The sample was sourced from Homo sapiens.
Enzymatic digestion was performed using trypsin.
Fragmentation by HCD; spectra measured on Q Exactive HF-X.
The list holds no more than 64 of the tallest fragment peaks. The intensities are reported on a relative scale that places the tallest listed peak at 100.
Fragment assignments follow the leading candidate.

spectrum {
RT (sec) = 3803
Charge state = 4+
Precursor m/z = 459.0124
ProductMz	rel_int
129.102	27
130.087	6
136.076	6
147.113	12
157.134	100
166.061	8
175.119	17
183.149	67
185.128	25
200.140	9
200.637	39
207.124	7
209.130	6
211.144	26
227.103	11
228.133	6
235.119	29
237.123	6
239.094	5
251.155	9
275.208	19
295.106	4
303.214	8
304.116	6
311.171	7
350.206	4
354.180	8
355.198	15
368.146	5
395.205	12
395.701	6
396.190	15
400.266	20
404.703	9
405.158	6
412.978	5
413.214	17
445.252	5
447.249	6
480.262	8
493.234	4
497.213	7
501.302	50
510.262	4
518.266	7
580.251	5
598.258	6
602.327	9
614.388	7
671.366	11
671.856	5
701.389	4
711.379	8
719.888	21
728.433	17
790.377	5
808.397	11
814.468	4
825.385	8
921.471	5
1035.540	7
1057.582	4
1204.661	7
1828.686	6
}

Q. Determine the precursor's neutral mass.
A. By the relation M = (m/z − 1.00728) × 4, M is 1832.020 Da.

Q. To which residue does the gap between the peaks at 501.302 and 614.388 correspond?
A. With a residue mass of 113.084, leucine or isoleucine (L/I) matches the gap of 113.086.

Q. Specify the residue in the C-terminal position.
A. Lysine, symbol K.

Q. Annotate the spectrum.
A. y1 +K at 147.11 | y2 +K at 275.21 | y4 +PE at 501.30 | y4^2+ at 251.16 | y5 +L at 614.39 | y6 +N at 728.43 | y9 +DTI at 1057.58 | y10 +F at 1204.66 | y11^2+ +H at 671.37 | y12^2+ +P at 719.89 | y12^3+ at 480.26 | b2 +AL at 185.13 | y1-H2O at 129.10 | y1-NH3 at 130.09 | y12-NH3^2+ at 711.38 | a2 at 157.13 | int. PEK at 355.20 | int. PHFD at 497.21 | int. PHFDT at 598.26

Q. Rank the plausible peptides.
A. ALPLPHFDTINLPEKK
Posterior probability: 99%
Lower-ranked matches: none found

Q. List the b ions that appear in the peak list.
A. b2.

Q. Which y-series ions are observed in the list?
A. y1, y2, y4, y5, y6, y9, y10, y11 and y12.